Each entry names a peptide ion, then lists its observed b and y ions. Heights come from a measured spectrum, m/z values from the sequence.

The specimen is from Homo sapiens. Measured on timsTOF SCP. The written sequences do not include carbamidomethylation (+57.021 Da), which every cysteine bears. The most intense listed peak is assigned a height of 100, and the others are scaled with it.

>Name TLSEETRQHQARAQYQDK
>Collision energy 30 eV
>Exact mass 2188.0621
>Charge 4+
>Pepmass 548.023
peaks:
• 262.140|100% [y2]
• 302.171|52% [b3]
• 390.198|60% [y3]
• 490.251|73% [y8^2+]
• 553.262|27% [y4]
• 554.281|62% [y9^2+]
• 879.935|10% [y14^2+]
• 979.496|49% [y8]
• 987.972|99% [y16^2+]
• 1107.554|39% [y9]
//

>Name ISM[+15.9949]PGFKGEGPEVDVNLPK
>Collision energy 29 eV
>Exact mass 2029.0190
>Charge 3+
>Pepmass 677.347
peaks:
• 348.159|59% [b3]
• 482.234|66% [b9^2+]
• 505.779|49% [y9^2+]
• 510.745|72% [b10^2+]
• 534.290|100% [y10^2+]
• 570.361|42% [y5]
• 649.301|57% [b6]
• 673.326|47% [b13^2+]
• 685.388|33% [y6]
• 784.456|11% [y7]
• 841.941|73% [y16^2+]
• 893.938|53% [b17^2+]
• 913.499|29% [y8]
• 915.459|40% [y17^2+]
• 958.975|64% [y18^2+]
• 1010.552|59% [y9]
//

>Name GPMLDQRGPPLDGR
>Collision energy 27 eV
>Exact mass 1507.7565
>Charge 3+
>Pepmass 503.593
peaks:
• 232.140|44% [y2]
• 286.122|26% [b3]
• 347.167|55% [y3]
• 399.206|36% [b4]
• 428.211|47% [b8^2+]
• 434.243|36% [y8^2+]
• 460.251|62% [y4]
• 498.273|57% [y9^2+]
• 514.233|11% [b5]
• 555.786|44% [y10^2+]
• 557.304|25% [y5]
• 612.328|69% [y11^2+]
• 642.292|47% [b6]
• 654.357|35% [y6]
• 667.830|28% [b13^2+]
• 677.848|100% [y12^2+]
• 711.378|31% [y7]
• 855.414|19% [b8]
//

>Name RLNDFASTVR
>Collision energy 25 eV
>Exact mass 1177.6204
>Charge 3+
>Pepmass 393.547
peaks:
• 375.235|33% [y3]
• 384.235|47% [b3]
• 462.267|77% [y4]
• 499.262|100% [b4]
• 533.304|74% [y5]
• 646.331|23% [b5]
• 680.373|16% [y6]
• 717.368|17% [b6]
//

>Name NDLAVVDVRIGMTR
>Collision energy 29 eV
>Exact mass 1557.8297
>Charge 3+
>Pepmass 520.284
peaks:
• 343.161|81% [b3]
• 414.198|60% [b4]
• 416.745|100% [y7^2+]
• 464.229|52% [y4]
• 523.792|78% [y9^2+]
• 573.327|62% [y10^2+]
• 577.313|68% [y5]
• 608.845|90% [y11^2+]
• 612.335|93% [b6]
• 665.387|66% [y12^2+]
• 722.901|63% [y13^2+]
//

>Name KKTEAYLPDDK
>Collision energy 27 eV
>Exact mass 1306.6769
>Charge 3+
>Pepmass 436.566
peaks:
• 257.197|54% [b2]
• 262.140|55% [y2]
• 377.167|39% [y3]
• 474.219|52% [y4]
• 487.287|38% [b4]
• 558.325|55% [b5]
• 587.304|100% [y5]
• 721.388|37% [b6]
//

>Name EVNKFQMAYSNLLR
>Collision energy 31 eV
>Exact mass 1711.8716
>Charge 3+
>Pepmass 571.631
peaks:
• 418.735|100% [y7^2+]
• 515.330|81% [y4]
• 602.362|99% [y5]
• 742.888|68% [y12^2+]
• 746.383|69% [b6]
• 765.425|41% [y6]
• 836.462|35% [y7]
• 877.424|27% [b7]
• 948.461|70% [b8]
• 967.503|26% [y8]
//

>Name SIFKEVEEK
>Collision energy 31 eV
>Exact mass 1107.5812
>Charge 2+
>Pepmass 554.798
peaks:
• 276.155|11% [y2]
• 348.192|35% [b3]
• 605.329|32% [b5]
• 633.309|28% [y5]
• 761.404|87% [y6]
• 833.440|13% [b7]
• 908.472|100% [y7]
• 1021.556|15% [y8]
//

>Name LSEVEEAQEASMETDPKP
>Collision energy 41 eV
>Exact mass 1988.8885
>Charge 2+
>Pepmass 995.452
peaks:
• 330.166|72% [b3]
• 341.218|76% [y3]
• 429.234|66% [b4]
• 456.245|61% [y4]
• 557.293|49% [y5]
• 687.320|73% [b6]
• 758.357|77% [b7]
• 886.415|100% [b8]
• 904.408|82% [y8]
• 1015.458|27% [b9]
• 1104.488|46% [y10]
• 1232.546|8% [y11]
//

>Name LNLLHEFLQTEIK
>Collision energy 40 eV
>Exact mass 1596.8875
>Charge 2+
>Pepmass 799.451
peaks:
• 260.197|90% [y2]
• 341.218|100% [b3]
• 389.239|75% [y3]
• 454.302|39% [b4]
• 490.287|82% [y4]
• 591.361|28% [b5]
• 618.346|52% [y5]
• 720.404|36% [b6]
• 731.430|44% [y6]
• 867.472|61% [b7]
• 878.498|9% [y7]
• 980.556|95% [b8]
• 1007.541|40% [y8]
• 1108.615|73% [b9]
• 1144.600|59% [y9]
//